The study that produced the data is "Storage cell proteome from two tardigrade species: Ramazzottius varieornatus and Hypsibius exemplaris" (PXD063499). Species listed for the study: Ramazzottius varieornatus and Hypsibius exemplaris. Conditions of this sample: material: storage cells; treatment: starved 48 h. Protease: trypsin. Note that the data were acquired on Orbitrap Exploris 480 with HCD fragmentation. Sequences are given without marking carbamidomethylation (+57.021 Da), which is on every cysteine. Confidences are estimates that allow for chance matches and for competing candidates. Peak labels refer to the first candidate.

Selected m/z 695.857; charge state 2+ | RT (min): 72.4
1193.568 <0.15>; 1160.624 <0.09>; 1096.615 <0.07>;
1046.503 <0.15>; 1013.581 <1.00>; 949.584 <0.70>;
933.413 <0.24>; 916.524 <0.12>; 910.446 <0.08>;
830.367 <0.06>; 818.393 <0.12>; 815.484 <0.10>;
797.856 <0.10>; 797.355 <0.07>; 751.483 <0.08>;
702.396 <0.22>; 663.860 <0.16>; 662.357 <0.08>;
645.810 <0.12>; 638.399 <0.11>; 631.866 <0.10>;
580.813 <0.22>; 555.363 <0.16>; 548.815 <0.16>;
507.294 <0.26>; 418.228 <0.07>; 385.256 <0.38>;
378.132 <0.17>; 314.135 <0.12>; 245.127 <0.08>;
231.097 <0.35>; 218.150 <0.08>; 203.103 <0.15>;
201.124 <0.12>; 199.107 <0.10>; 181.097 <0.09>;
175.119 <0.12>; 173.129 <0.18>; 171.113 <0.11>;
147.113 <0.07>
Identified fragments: GI internal 171.113, y1 175.119, PT-18 internal 181.097, PT internal 199.107, a2 203.103, b2 231.097, b3-64 314.135, b3 378.132, y3 385.256, y9^2+ 507.294, y10-64^2+ 548.815, y5 555.363, y10^2+ 580.813, y6-64 638.399, precursor-64^2+ 663.860, y6 702.396, y7-64 751.483, y7 815.484, y8 916.524, y9-64 949.584, y9 1013.581, y10-64 1096.615, y10 1160.624
Candidate: TEM(+15.99)PTIM(+15.99)GIPIR
Confidence: near certain, 99%
Elemental formula: C59H103N15O19S2; Share of listed intensity explained: 73%; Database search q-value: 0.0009; Protein match: Vitellogenin (RvY_01073-1, A0A1D1UL42); Organism: Ramazzottius varieornatus; Precursor neutral mass: 1389.699 Da